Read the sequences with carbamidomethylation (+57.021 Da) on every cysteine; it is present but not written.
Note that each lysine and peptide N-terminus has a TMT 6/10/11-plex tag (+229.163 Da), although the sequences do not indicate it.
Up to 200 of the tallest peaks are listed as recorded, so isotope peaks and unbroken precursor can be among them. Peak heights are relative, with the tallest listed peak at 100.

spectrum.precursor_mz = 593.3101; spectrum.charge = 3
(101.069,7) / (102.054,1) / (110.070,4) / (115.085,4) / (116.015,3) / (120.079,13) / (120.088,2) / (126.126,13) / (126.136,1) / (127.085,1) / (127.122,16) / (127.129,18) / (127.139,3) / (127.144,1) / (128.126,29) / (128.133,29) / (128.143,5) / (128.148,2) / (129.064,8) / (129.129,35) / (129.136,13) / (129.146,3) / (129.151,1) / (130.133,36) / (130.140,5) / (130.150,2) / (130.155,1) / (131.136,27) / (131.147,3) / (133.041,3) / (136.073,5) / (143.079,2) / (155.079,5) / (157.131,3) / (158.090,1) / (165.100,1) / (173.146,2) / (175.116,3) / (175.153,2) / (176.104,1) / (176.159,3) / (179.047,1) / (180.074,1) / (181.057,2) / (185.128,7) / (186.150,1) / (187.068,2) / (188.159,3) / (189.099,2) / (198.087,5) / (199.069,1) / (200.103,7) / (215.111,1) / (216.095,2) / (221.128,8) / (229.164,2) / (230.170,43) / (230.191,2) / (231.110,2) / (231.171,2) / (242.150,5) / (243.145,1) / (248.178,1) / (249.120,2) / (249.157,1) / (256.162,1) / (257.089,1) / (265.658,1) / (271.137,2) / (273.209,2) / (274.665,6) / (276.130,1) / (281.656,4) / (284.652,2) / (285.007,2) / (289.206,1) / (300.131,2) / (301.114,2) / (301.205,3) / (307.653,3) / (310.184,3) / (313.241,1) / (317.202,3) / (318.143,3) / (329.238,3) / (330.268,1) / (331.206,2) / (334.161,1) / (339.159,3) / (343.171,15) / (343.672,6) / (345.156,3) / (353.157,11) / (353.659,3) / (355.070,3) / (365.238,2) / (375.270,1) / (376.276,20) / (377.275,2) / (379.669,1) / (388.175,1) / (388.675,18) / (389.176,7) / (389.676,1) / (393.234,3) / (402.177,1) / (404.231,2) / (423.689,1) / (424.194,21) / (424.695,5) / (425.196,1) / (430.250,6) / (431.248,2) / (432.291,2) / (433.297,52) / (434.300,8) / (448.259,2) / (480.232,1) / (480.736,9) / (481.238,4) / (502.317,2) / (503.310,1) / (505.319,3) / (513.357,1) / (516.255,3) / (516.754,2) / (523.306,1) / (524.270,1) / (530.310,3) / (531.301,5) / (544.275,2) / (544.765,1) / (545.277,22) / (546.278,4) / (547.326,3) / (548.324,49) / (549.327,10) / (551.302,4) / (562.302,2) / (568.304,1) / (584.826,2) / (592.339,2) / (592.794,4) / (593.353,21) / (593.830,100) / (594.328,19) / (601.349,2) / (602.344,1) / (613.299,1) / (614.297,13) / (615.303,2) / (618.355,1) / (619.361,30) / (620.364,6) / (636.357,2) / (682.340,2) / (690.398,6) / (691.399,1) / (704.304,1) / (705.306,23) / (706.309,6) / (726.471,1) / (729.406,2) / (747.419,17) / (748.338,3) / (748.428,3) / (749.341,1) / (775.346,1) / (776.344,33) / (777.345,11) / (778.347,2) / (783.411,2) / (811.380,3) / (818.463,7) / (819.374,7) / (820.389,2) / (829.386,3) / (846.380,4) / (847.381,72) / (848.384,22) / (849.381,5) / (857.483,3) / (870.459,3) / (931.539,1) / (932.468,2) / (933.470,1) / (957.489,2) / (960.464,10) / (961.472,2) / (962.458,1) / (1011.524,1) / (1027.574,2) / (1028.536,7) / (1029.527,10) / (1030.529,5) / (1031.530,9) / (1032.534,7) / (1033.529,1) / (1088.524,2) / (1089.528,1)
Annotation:
102.054  immonium E
126.126  reporter
126.136  reporter
127.122  reporter
127.129  reporter
127.139  reporter
128.126  reporter
128.133  reporter
128.143  reporter
129.129  reporter
129.136  reporter
130.133  reporter
130.140  reporter
131.136  reporter
131.147  reporter
185.128  int(AL)
200.103  int(AGA)
230.170  cleaved tag
242.150  int(LAG)
273.209  a1
274.665  y3^2
301.205  b1
310.184  y4^2
376.276  y1
430.250  b2
433.297  y2
434.300  y2+i
530.310  y3-H2O
531.301  y3-NH3
545.277  b3
546.278  b3+i
548.324  y3
549.327  y3+i
601.349  y4-H2O
619.361  y4
620.364  y4+i
690.398  y5
691.399  y5+i
705.306  b4
706.309  b4+i
747.419  y6
748.428  y6+i
776.344  b5
777.345  b5+i
778.347  b5+2i
818.463  y7
847.381  b6
848.384  b6+i
849.381  b6+2i
931.539  y8
932.468  a7
933.470  a7+i
960.464  b7
961.472  b7+i
1088.524  b9
1089.528  b9+i
Candidates:
1. AEN[+0.9840]CAALAGAAN[+0.9840]GK [99%]
Elemental formula: C68[13C]8H126N18[15N]2O26S
Share of listed intensity explained: 57%
Protein match: C-type lectin domain family 3 member B (CLEC3B, A0A8C0N269)
Protein positions: 170-183
Stretches of unproven order: none

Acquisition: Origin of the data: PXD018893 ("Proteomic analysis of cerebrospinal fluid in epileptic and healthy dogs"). Sample species: Canis lupus familiaris. Cerebrospinal fluid proteomes of healthy dogs, dogs with idiopathic epilepsy with or without antiepileptic medication, and dogs with seizures due to structural brain abnormalities were compared. Individual samples were TMT-labelled and multiplexed with a pooled internal standard. Experimental condition: material: cerebrospinal fluid. Peptides were generated by digestion with trypsin. Instrument: Q Exactive Plus.